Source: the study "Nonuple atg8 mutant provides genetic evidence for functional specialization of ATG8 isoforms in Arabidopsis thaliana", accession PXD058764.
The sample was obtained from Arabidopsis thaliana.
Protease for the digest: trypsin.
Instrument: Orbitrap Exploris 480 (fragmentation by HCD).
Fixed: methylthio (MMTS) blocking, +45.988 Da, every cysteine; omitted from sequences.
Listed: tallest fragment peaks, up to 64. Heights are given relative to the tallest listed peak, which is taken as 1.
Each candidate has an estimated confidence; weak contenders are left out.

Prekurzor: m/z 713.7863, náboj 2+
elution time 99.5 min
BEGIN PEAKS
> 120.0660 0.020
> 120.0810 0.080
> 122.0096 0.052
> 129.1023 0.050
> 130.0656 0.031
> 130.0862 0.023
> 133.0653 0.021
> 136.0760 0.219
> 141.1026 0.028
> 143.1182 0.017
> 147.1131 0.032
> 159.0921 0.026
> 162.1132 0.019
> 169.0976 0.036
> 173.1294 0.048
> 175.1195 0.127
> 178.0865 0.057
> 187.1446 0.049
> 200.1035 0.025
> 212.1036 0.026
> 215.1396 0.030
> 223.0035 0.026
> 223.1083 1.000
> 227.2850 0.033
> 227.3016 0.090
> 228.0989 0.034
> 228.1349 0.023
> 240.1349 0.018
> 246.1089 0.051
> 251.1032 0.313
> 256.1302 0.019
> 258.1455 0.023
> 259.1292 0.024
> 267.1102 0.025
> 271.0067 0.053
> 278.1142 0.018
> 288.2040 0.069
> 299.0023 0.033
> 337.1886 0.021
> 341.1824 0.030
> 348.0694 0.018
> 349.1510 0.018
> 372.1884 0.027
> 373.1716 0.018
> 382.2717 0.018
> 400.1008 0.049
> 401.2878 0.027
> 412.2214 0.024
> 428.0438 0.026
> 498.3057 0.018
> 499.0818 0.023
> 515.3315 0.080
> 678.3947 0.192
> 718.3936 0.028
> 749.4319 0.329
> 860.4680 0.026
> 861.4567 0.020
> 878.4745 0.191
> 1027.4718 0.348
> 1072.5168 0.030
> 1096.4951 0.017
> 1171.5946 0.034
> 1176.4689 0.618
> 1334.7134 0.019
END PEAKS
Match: SYCCEAYNILR
Estimated probability: 0.99
Calculated monoisotopic mass: 1425.5549 Da
Precursor mass error: +2.2 ppm
Explained intensity: 74%
Fragment matches: y1 at 175.1195, y2 at 288.2040, y3 at 401.2878, y4 at 515.3315, y5 at 678.3947, y6 at 749.4319, y7 at 878.4745, y8 at 1027.4718, y9 at 1176.4689, b2 at 251.1032, b3 at 400.1008, y4-NH3 at 498.3057, y7-H2O at 860.4680, a2 at 223.1083, int NI at 228.1349, int CC-CO at 271.0067, int YN at 278.1142, int CC at 299.0023, int AYN at 349.1510, int CCE at 428.0438, int CCEA at 499.0818, imm. Y at 136.0760